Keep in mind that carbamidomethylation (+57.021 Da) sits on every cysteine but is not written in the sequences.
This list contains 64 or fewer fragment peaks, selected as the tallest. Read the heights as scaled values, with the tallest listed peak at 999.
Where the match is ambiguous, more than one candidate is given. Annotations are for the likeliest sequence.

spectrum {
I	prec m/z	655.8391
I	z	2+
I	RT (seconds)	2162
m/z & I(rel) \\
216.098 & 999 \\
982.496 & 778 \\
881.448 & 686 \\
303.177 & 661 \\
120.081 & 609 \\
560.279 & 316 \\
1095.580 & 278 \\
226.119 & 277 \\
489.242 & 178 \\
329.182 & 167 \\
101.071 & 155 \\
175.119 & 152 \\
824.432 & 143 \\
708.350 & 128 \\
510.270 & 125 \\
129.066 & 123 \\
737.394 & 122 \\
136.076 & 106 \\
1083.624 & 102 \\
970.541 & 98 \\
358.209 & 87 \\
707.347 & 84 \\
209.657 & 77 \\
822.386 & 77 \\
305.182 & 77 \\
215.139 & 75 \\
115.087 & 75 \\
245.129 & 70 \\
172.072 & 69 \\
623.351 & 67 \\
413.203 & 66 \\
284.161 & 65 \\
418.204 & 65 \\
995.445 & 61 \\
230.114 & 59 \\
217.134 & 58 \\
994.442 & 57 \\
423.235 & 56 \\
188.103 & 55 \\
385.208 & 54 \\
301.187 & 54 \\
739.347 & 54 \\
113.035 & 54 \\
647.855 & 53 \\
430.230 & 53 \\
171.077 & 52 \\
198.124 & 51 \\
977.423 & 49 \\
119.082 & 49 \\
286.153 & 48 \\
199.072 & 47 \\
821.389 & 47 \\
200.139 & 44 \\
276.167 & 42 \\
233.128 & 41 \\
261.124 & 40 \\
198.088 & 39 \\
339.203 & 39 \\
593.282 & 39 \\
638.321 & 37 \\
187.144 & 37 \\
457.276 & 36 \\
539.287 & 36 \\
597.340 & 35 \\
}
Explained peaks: 216.10 = b2 | 982.50 = y9 | 881.45 = y8 | 120.08 = imm(F) | 1095.58 = y10 | 329.18 = b3 | 175.12 = y1 | 824.43 = y7 | 510.27 = y4 | 737.39 = y6 | 215.14 = internal-LT | 623.35 = y5 | 413.20 = b4-NH3 | 423.24 = y3 | 188.10 = a2 | 301.19 = a3 | 430.23 = b4 | 199.07 = b2-NH3 | 276.17 = y2 | 198.09 = b2-H2O | 187.14 = internal-LT-CO | 539.29 = y10-H2O++
Sequences that fit: {"TNLTGSNLSFTR": "confident"}
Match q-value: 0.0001; Taxon: Synechocystis sp.

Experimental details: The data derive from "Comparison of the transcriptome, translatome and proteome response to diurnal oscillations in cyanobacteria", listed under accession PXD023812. The sample derives from Synechocystis sp. PCC 6803 substr. GT-I. Sample conditions: strain: PCC 6803 substrain GT-I; material: cells; medium: BG-11; setting: turbidostat photobioreactor, artificial day-night light regime, 7% CO2. Peptides were generated by digestion with trypsin. Fragment spectra were generated by HCD and measured on Q Exactive HF.